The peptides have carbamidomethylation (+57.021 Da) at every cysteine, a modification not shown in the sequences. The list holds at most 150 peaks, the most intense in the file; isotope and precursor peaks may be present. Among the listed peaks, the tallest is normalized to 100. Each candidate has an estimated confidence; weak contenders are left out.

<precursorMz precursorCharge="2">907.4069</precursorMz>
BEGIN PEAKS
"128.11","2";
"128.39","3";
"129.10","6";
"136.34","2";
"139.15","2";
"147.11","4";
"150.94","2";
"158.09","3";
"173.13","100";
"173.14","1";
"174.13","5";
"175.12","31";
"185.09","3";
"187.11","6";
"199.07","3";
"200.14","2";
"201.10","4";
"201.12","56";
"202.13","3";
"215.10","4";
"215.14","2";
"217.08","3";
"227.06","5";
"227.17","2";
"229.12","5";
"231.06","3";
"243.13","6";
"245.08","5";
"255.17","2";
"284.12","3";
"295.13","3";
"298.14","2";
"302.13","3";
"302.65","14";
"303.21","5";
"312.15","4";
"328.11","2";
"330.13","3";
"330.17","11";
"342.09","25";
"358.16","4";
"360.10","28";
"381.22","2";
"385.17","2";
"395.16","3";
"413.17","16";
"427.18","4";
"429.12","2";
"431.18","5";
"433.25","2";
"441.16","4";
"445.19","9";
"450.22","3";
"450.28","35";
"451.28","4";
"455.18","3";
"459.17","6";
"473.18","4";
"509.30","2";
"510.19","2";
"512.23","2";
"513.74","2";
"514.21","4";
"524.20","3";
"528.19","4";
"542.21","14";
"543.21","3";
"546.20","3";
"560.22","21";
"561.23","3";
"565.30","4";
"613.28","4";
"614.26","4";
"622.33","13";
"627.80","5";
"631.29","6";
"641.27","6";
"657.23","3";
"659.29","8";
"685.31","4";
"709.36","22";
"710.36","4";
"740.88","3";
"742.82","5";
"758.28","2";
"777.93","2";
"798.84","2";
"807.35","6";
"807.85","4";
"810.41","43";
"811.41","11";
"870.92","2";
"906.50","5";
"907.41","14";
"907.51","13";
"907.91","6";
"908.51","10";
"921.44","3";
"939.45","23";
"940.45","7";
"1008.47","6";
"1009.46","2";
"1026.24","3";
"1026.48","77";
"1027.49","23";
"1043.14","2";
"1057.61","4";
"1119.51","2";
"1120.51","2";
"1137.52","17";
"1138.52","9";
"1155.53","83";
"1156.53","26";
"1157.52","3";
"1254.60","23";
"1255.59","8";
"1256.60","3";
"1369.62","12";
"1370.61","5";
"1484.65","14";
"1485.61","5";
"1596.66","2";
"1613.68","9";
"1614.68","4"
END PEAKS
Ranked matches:
* SLEDDVESETSGDFKR (0.99)
PTMs: none; Molecular formula: C74H116N20O33; Monoisotopic mass: 1812.8014 Da; Precursor mass error: -1.2 ppm; Share of listed intensity explained: 83%; From protein: Annexin (EmuJ_000243600, A0A087W1V1); Residues: 131-146; Organism: Echinococcus multilocularis; Observed mass: 1812.799 Da; Order taken from the database: S1-L2
Peak labels: y1-17 at 158.09, a2 at 173.13, a2+i at 174.13, y1 at 175.12, DV-28 internal at 187.11, ES-18 internal at 199.07, b2 at 201.12, b2+i at 202.13, DV internal at 215.10, LE-28 internal at 215.14, ES internal at 217.08, ED-18 internal at 227.06, VE internal at 229.12, DD internal at 231.06, LE internal at 243.13, ED internal at 245.08, y2 at 303.21, b3-18 at 312.15, DDV internal at 330.13, b3 at 330.17, EDD-18 internal at 342.09, LED internal at 358.16, EDD internal at 360.10, b4-18 at 427.18, DVES internal at 431.18, y3-17 at 433.25, b4 at 445.19, y3 at 450.28, y3+i at 451.28, EDDV internal at 459.17, y9^2 at 513.74, b5-18 at 542.21, b5-18+i at 543.21, b5 at 560.22, b5+i at 561.23, y4 at 565.30, y5 at 622.33, y11^2 at 627.80, a6 at 631.29, b6-18 at 641.27, b6 at 659.29, y12^2 at 685.31, y6 at 709.36, y6+i at 710.36, y13^2 at 742.82, y14-17^2 at 798.84, y14^2 at 807.35, y14^2+i at 807.85, y7 at 810.41, y7+i at 811.41, prec^2 at 907.41, prec^2+i at 907.91, y8-18 at 921.44, y8 at 939.45, y8+i at 940.45, y9-18 at 1008.47, y9 at 1026.48, y9+i at 1027.49, y10-18 at 1137.52, y10-18+i at 1138.52, y10 at 1155.53, y10+i at 1156.53, y10+2i at 1157.52, y11 at 1254.60, y11+i at 1255.59, y11+2i at 1256.60, y12 at 1369.62, y12+i at 1370.61, y13 at 1484.65, y14-17 at 1596.66, y14 at 1613.68, y14+i at 1614.68

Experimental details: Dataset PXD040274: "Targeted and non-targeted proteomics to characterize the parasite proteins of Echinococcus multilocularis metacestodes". Species of origin: Echinococcus multilocularis. Recorded for this sample: material: metacestode vesicle tissue; method: nanoLC C18, Q Exactive, data-dependent label-free. Digestion: trypsin. Ions fragmented via HCD.